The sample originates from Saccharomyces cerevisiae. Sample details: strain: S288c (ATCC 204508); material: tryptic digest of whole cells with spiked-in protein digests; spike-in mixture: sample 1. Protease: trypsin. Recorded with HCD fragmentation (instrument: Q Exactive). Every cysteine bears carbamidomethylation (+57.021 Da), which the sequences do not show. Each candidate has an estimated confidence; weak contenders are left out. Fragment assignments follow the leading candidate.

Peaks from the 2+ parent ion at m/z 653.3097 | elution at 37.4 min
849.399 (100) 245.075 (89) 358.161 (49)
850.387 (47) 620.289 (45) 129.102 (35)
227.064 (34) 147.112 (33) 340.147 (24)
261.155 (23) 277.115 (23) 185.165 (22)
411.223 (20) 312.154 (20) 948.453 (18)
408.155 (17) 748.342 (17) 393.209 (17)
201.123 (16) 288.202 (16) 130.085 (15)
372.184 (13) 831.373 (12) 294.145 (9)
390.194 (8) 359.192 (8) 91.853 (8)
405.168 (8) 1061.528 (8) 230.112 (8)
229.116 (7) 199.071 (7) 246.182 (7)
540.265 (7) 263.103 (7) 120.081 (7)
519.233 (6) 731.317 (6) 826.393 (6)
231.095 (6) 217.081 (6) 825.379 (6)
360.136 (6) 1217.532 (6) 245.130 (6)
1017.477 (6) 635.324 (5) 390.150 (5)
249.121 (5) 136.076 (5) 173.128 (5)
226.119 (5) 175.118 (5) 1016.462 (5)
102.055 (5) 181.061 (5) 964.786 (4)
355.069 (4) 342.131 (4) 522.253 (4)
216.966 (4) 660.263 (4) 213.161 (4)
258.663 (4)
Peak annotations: y7 849.40 | b2 245.08 | b3 358.16 | y5 620.29 | y1-H2O 129.10 | b2-H2O 227.06 | y1 147.11 | b3-H2O 340.15 | y2 261.16 | internal LV-CO 185.17 | y8 948.45 | y6 748.34 | internal VT 201.12 | y1-NH3 130.09 | y3-H2O 372.18 | y7-H2O 831.37 | y3 390.19 | y9 1061.53 | internal TQ 230.11 | internal DL 229.12 | b5-H2O 540.27 | y4 519.23 | y6-NH3 731.32 | internal TE 231.10 | a2 217.08 | internal TEE 360.14 | internal VT-CO 173.13 | a1 102.06 | internal LV 213.16
Plausible peptides: {"EDLVTQTEENK": "confident, 99%"}
Molecular formula: C53H88N14O24 | Monoisotopic mass: 1304.6096 Da | Error: -3.6 ppm | Matched intensity: 66% | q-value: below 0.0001 | From protein: Uncharacterized protein YGR130C (YGR130C, P53278) | Position in protein: 594-604 | Neutral mass: 1304.605 Da